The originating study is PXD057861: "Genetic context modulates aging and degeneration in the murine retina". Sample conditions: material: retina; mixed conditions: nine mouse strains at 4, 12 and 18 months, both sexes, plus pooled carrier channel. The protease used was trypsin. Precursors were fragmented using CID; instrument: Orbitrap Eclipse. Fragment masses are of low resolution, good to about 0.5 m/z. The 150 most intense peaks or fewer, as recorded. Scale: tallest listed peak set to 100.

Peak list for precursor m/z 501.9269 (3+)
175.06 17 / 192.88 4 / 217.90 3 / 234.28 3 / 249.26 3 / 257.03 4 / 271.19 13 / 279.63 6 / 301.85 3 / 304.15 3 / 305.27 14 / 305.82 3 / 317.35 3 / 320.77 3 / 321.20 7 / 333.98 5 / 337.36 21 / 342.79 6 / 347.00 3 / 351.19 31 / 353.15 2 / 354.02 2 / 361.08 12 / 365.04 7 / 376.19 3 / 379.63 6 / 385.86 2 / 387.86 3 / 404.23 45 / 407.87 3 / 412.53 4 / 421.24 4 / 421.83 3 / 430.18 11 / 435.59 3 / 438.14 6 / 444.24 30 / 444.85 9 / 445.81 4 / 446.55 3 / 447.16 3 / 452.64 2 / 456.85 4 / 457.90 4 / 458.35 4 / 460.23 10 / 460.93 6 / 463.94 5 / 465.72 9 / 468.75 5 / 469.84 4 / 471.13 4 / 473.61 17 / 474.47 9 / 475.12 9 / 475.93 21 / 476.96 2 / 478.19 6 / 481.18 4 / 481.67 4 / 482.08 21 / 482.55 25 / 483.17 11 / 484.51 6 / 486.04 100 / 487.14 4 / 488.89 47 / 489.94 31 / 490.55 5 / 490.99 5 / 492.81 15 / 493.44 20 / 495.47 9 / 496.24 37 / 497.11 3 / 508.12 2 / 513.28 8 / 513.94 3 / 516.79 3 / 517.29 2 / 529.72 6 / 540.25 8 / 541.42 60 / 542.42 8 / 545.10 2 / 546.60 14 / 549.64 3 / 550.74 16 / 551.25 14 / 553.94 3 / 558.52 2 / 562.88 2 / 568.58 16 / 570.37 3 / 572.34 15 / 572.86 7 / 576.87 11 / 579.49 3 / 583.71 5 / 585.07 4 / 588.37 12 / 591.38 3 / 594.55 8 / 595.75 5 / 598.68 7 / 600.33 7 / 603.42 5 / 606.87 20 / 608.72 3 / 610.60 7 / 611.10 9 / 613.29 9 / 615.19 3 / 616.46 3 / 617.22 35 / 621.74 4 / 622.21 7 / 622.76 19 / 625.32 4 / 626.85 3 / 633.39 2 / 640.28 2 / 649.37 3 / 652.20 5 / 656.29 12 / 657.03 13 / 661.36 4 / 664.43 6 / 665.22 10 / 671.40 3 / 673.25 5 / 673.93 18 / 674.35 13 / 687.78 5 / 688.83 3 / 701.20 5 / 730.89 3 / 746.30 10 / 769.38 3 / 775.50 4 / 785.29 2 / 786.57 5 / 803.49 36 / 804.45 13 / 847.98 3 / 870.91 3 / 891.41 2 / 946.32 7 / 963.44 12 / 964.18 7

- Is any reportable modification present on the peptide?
  Yes, record a TMTpro tag on the N-terminus and carbamidomethylation on C3.

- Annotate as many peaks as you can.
  541.42 b2, 488.89 y4, 404.23 b1, 496.24 precursor-H2O+++, 803.49 y7, 617.22 y5, 351.19 b3++, 444.24 b5++, 482.55 y8++, 606.87 b8-H2O++, 175.06 y1, 550.74 y9++, 572.34 b7++, 804.45 y7 iso1, 271.19 b2++, 656.29 b9-H2O++, 361.08 y3, 963.44 y8, 665.22 b9++, 746.30 y6, 542.42 b2 iso1

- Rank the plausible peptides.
  (+304.21)-VHC(+57.02)GEQQSVR
Confidence in the match: 99%

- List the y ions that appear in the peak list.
  y1, y3, y4, y5, y6, y7, y8 and y9.

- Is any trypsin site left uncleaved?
  Zero.